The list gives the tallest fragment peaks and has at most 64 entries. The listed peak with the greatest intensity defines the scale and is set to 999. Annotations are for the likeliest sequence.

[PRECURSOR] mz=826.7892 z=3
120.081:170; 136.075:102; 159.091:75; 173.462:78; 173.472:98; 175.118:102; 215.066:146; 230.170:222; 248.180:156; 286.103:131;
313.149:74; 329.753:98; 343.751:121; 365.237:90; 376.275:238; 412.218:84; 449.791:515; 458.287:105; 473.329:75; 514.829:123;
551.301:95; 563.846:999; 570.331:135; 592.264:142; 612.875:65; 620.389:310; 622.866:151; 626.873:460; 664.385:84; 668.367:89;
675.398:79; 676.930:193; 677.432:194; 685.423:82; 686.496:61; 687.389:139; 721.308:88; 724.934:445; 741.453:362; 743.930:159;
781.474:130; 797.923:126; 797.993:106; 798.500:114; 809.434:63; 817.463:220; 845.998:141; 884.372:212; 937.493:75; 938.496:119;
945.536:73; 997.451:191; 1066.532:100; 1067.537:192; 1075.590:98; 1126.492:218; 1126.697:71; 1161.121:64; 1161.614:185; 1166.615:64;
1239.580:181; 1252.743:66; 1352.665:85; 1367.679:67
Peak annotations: 136.075 -> immonium Y; 159.091 -> immonium W; 175.118 -> y1; 230.170 -> cleaved tag; 343.751 -> b2^2+; 449.791 -> b4^2+; 563.846 -> b6^2+; 592.264 -> y4; 620.389 -> b7^2+; 676.930 -> b8^2+; 677.432 -> b8^2+ isotope; 686.496 -> b2; 721.308 -> y5; 741.453 -> b9^2+; 797.993 -> b10^2+; 798.500 -> b10^2+ isotope; 884.372 -> y6; 997.451 -> y7; 1126.492 -> y8; 1239.580 -> y9; 1352.665 -> y10
Candidate sequences:
1) [+229.1629]-K[+229.1629]VPDIDILELYEWAC[+57.0215]R 99%
Modifications: a TMT 6/10/11-plex tag on the N-terminus, a TMT 6/10/11-plex tag on K1 and carbamidomethylation on C15
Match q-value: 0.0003
Protein match: Uncharacterized protein (CTHT_0000170, G0RXS0)
Protein positions: 80-95
Species: Chaetomium thermophilum
Order not fixed by the main ion series: K1-V2, P3-D4, I5-D6, W13-C15

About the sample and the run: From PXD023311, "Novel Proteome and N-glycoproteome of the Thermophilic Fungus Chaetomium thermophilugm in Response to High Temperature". Sample: Thermochaetoides thermophila. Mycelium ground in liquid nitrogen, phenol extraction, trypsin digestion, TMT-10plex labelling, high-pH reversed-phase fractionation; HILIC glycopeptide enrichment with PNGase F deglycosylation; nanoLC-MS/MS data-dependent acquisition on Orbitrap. Experimental condition: strain: CGMCC 3.17990; material: mycelium; medium: CCM medium; time: 3 days growth; temperature: 30, 50 and 55 °C mixed in one TMT set; fraction: 8. The peptides come from proteins digested with trypsin. Mass spectrometer Q Exactive Plus, fragmentation HCD.